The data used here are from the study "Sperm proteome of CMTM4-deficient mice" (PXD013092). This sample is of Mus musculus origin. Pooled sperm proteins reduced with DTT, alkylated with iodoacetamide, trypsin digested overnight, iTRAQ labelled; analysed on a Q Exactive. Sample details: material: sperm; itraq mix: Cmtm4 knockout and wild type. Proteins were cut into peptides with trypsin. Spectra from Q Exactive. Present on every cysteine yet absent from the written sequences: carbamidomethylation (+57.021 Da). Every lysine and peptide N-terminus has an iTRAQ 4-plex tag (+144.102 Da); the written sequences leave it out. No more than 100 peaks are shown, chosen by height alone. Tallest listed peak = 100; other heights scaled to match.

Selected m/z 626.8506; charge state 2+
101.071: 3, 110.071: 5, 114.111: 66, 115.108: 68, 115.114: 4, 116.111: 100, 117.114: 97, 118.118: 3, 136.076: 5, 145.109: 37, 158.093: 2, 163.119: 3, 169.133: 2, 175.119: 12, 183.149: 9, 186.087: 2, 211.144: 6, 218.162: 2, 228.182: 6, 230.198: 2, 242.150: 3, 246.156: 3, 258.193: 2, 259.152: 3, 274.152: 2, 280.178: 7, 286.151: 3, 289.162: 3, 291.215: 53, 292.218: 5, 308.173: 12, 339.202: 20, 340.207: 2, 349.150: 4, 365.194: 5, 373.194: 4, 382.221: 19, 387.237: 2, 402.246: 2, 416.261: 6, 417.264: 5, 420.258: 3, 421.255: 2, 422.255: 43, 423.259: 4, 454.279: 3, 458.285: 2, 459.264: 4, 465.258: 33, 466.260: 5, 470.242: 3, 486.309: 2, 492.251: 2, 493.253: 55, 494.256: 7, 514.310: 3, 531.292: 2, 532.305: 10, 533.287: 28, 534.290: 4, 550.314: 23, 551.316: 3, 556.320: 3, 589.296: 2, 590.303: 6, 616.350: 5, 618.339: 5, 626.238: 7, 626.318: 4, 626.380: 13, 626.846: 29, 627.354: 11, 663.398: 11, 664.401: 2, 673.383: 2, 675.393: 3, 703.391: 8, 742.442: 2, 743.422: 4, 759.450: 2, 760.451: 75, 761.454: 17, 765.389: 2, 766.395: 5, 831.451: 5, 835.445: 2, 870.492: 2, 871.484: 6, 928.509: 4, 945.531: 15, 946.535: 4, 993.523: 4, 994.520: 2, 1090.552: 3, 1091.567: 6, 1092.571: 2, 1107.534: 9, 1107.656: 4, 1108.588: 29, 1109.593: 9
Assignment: YGQPIQMK
Estimated confidence: 99%
Other candidates: n/a
Modifications: only the fixed ones
Molecular formula: C51[13C]6H93N13[15N]2O14S
Precursor error: -1.8 ppm
Explained intensity: 77%
Backbone bonds with an ion: 7 of 7
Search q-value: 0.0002
Protein match: Heat shock 70 kDa protein 4L (Hspa4l, P48722)
Residues: 684-691
Precursor neutral mass: 1251.687 Da
Order not fixed by the main ion series: none
Peak identities: 101.071 = imm. Q; 114.111 = reporter; 115.108 = reporter; 115.114 = reporter; 116.111 = reporter; 117.114 = reporter; 118.118 = reporter 13C; 136.076 = imm. Y; 145.109 = tag ion; 158.093 = int(GQ-CO); 183.149 = int(PI-CO); 186.087 = int(GQ); 211.144 = int(PI); 242.150 = int(IQ); 280.178 = a1; 291.215 = y1; 292.218 = y1 13C; 308.173 = b1; 339.202 = int(QPI); 340.207 = int(QPI) 13C; 365.194 = b2; 422.255 = y2; 423.259 = y2 13C; 465.258 = a3; 466.260 = a3 13C; 470.242 = int(PIQM); 493.253 = b3; 494.256 = b3 13C; 532.305 = y3-H2O; 533.287 = y3-NH3; 534.290 = y3-NH3 13C; 550.314 = y3; 551.316 = y3 13C; 590.303 = b4; 618.339 = p-NH3(2+); 663.398 = y4; 664.401 = y4 13C; 675.393 = a5; 703.391 = b5; 743.422 = y5-NH3; 760.451 = y5; 761.454 = y5 13C; 831.451 = b6; 871.484 = y6-NH3; 928.509 = y7-NH3; 945.531 = y7; 946.535 = y7 13C